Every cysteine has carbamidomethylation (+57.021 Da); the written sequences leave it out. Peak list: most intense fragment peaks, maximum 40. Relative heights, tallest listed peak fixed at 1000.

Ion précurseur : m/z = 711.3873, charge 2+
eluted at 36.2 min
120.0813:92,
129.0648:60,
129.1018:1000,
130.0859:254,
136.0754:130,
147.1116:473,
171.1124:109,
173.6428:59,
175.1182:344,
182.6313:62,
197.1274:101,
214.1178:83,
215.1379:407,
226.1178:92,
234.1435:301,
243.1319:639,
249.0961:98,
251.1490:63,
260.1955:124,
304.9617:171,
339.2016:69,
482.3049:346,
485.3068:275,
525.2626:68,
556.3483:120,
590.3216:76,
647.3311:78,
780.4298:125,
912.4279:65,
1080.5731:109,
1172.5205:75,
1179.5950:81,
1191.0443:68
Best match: LEVNSVSHAPQLK, 99%
PTMs: none
Calculated monoisotopic mass: 1420.7674 Da
Matched intensity: 61%
Backbone bonds with an ion: 6 of 12
Source protein: Exonuclease 1 (Exo1, Q9QZ11)
Location: 378-390
Organism: Mus musculus
Measured neutral mass: 1420.760 Da
Order not fixed by the main ion series: L1-E2, N4-V6, S7-A9, P10-Q11
Identified fragments: 147.1116 y1 +K | 260.1955 y2 +L | 485.3068 y4 +PQ | 780.4298 y7 +SHA | 1080.5731 y10 +NSV | 590.3216 y11++ +V | 243.1319 b2 +LE | 129.1018 y1-H2O | 130.0859 y1-NH3 | 525.2626 b5-H2O | 215.1379 a2 | 214.1178 internal VN | 226.1178 internal PQ | 339.2016 internal PQL

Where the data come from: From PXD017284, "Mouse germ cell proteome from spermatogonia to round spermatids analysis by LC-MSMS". Sample species: Mus musculus. Recorded for this sample: material: male germ cells; fraction: fraction 2. Proteolysis was carried out with trypsin. How were the spectra acquired? On Q Exactive HF, using HCD.